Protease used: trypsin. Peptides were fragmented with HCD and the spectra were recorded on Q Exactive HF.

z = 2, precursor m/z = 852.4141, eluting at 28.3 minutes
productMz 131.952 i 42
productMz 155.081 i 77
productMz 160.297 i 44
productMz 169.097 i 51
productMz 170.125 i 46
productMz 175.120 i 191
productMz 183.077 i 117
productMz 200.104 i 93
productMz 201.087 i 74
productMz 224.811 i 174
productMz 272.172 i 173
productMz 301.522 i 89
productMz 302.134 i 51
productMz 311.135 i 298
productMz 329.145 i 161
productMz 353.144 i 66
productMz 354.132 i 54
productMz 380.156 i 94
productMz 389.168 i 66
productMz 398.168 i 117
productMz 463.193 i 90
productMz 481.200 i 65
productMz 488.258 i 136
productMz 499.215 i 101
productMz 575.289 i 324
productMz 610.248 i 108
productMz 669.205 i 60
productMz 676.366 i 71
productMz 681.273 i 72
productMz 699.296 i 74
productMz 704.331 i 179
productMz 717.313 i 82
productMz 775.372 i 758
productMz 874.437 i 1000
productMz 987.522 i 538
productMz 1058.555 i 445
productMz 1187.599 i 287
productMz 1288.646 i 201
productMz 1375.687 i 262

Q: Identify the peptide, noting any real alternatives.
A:
1. EAQSTEAIVAESGGAQR: high

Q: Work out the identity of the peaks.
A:
m/z 175.12: y1 +R
m/z 488.26: y5
m/z 575.29: y6 +S
m/z 704.33: y7 +E
m/z 775.37: y8 +A
m/z 874.44: y9 +V
m/z 987.52: y10 +I
m/z 1058.56: y11 +A
m/z 1187.60: y12 +E
m/z 1288.65: y13 +T
m/z 1375.69: y14 +S
m/z 201.09: b2 +EA
m/z 329.15: b3 +Q
m/z 717.31: b7
m/z 183.08: b2-18
m/z 311.14: b3-18
m/z 398.17: b4-18
m/z 499.22: b5-18
m/z 699.30: b7-18
m/z 200.10: int AQ
m/z 302.13: int TEA
m/z 389.17: int STEA

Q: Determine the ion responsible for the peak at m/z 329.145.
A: You are looking at b3 at m/z 329.145, which corresponds to the first 3 residues (EAQ), charge 1+.

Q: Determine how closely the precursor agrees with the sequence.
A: Error in ppm: +0.8 (calculated m/z 852.4134).

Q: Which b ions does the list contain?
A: b2, b3 and b7.